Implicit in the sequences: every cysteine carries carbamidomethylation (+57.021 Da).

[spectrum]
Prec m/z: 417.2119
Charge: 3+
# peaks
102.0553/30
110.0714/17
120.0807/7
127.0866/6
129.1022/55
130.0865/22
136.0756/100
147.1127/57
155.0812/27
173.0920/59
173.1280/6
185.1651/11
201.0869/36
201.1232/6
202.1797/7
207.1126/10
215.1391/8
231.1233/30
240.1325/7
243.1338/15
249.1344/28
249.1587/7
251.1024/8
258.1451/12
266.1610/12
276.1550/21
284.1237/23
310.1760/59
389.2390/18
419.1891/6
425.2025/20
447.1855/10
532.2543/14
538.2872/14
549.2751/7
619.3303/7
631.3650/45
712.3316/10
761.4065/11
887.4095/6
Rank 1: KHPGEYIDYK
Posterior probability: 99%
Runners-up: nothing close
Modified residues: none | Chemical formula: C58H84N14O17 | Calculated monoisotopic mass: 1248.6139 Da | Intensity explained: 59% | Backbone bonds with an ion: 7 of 9 | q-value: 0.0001
Identified fragments:
- 102.0553: immonium E
- 110.0714: immonium H
- 127.0866: PG-28 internal
- 129.1022: y1-18
- 130.0865: y1-17
- 136.0756: immonium Y
- 147.1127: y1
- 155.0812: PG internal
- 249.1344: b2-17
- 266.1610: b2
- 284.1237: PGE internal
- 310.1760: y2
- 425.2025: y3
- 447.1855: PGEY internal
- 532.2543: b5-17
- 538.2872: y4
- 549.2751: b5
- 887.4095: y7

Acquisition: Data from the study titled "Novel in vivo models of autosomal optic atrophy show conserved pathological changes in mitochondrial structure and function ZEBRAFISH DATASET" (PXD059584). Taxon: Danio rerio. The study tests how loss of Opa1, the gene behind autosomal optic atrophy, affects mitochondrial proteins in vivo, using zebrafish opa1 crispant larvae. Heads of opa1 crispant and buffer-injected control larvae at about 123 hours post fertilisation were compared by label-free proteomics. Experimental condition: material: larval heads. Digest: trypsin. The measurements were made on Q Exactive. The peak lists were processed by MaxQuant, which moves fragments of known charge to their 1+ m/z.